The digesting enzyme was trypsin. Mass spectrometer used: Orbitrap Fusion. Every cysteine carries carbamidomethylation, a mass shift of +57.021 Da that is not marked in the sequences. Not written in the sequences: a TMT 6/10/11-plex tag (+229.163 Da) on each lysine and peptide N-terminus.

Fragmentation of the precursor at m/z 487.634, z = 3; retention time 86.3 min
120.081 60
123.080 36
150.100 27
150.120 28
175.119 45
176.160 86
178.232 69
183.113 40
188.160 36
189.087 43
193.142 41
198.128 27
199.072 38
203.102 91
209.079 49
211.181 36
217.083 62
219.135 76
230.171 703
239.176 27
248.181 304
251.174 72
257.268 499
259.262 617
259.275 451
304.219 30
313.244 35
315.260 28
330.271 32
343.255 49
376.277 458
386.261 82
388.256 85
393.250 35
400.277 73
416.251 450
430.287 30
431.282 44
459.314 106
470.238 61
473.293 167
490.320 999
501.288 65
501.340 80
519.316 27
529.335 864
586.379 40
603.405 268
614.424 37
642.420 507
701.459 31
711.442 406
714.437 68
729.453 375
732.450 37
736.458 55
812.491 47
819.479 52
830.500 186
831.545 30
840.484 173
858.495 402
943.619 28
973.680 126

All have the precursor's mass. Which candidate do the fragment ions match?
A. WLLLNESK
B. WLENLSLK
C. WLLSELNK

C, sequence WLLSELNK. Matched b and y ions stand at 5 for A, 3 for B and 10 for C.

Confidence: almost certain, 99%
Assignments: 189.087 = internal-SE-CO, 199.072 = internal-SE-H2O, 217.083 = internal-SE, 230.171 = cleaved tag, 376.277 = y1+, 388.256 = a1+, 416.251 = b1+, 473.293 = y2-NH3+, 490.320 = y2+, 501.340 = a2+, 529.335 = b2+, 586.379 = y3-NH3+, 603.405 = y3+, 614.424 = a3+, 642.420 = b3+, 701.459 = a4+, 711.442 = b4-H2O+, 714.437 = y4-H2O+, 729.453 = b4+, 732.450 = y4+, 819.479 = y5+, 830.500 = a5+, 840.484 = b5-H2O+, 858.495 = b5+